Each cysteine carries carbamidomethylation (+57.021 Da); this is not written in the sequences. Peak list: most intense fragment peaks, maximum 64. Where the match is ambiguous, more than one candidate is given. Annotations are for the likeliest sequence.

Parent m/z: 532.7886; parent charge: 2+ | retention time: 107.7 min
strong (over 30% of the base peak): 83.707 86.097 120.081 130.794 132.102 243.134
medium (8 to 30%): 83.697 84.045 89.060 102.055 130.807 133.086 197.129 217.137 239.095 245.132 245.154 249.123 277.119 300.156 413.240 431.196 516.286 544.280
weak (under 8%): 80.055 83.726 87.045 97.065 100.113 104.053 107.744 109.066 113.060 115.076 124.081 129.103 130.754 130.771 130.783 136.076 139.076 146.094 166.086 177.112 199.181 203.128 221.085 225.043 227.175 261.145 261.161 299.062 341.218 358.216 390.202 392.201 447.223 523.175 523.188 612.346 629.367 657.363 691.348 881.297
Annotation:
mz,ion
132.102,y1
261.145,y2
245.132,b2
358.216,b3
544.280,b5
657.363,b6
243.134,y2-H2O
390.202,y3-H2O
217.137,a2
516.286,a5
629.367,a6
199.181,internal LI-CO
227.175,internal LI
249.123,internal FE-CO
261.161,internal IF
277.119,internal FE
300.156,internal IGE
413.240,internal LIGE
447.223,internal GEIF
84.045,Imm-E-H2O
86.097,Imm-L/I
102.055,Imm-E
104.053,Imm-M
120.081,Imm-F
Interpretation: MLIGEIFEL - 0.99
Chemical formula: C50H81N9O14S | Calculated mass: 1063.5624 Da | Cleavages seen: 6 of 8 | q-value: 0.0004 | Measured neutral mass: 1063.563 Da

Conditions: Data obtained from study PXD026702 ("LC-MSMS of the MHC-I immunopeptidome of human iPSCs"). The sample under study is from Homo sapiens. The study profiles MHC class I-presented peptides of human induced pluripotent stem cells to find pluripotency-associated peptides that could serve as shared tumor-specific antigens. Three iPSC lines were analysed either untreated or after interferon gamma treatment to raise MHC-I levels, each in two technical injections. Sample details: strain: Fibro-iPSC; material: cells; treatment: interferon gamma; dose: 40 ng/mL; time: 72 hours; extract: MHC class I immunoprecipitation (W6/32). The peptides were analyzed without enzymatic digestion. The instrument was Q Exactive HF.